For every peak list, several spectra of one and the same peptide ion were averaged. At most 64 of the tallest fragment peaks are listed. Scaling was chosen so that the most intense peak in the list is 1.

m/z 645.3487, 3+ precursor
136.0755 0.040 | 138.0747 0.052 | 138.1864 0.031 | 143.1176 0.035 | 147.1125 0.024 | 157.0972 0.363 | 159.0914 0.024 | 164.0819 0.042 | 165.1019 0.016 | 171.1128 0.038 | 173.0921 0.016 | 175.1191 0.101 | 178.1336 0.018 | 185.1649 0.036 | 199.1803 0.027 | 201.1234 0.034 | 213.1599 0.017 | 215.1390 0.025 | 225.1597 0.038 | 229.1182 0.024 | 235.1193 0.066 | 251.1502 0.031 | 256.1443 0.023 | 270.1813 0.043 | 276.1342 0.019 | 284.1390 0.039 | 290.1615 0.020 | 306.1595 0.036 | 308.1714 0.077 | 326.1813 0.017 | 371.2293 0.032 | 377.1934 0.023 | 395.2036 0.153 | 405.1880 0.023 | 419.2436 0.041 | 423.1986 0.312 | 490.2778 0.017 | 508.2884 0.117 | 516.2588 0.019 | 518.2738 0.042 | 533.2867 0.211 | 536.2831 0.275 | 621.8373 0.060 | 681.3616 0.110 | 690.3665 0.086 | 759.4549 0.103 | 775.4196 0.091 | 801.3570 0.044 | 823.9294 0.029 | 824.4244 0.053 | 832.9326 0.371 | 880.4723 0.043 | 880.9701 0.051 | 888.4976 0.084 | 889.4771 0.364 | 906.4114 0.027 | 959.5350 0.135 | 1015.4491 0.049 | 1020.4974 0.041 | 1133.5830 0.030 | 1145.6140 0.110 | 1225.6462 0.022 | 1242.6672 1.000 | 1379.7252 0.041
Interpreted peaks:
143.1176: internal GI-CO
157.0972: b2
159.0914: W immonium
171.1128: internal GI
175.1191: y1
185.1649: internal VL-CO
201.1234: internal LN[+0.9840]-CO
213.1599: internal VL
229.1182: internal LN[+0.9840]
235.1193: internal HP
251.1502: internal IH
256.1443: internal PW-CO
270.1813: b3
284.1390: internal PW
306.1595: y2
308.1714: internal GIH
419.2436: y3
423.1986: internal N[+0.9840]GIH
516.2588: y4-NH3
533.2867: y4
621.8373: y10 2+
681.3616: y11-H2O 2+
690.3665: y11 2+
759.4549: y6
775.4196: y13 2+
823.9294: y14-H2O 2+
824.4244: y14-NH3 2+
832.9326: y14 2+
880.4723: b16 2+
880.9701: y15-NH3 2+
888.4976: y7
889.4771: y15 2+
959.5350: y8
1145.6140: y9
1225.6462: y10-NH3
1242.6672: y10
1379.7252: y11
Candidates, best first:
* GVLN[+0.9840]GIHPWAELINLMR (confidence 99%)
Modifications: deamidation on N4 | Calculated mass: 1933.0244 Da | Explained intensity: 77% | Cleavages seen: 13 of 16 | From protein: Hydrogenase-1 operon protein HyaE (hyaE, P19931) | Species: Escherichia coli | Residues whose order the peaks leave open: G1-V2, G5-I6

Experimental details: Sampled organism(s): Escherichia coli. Fragmentation used: HCD.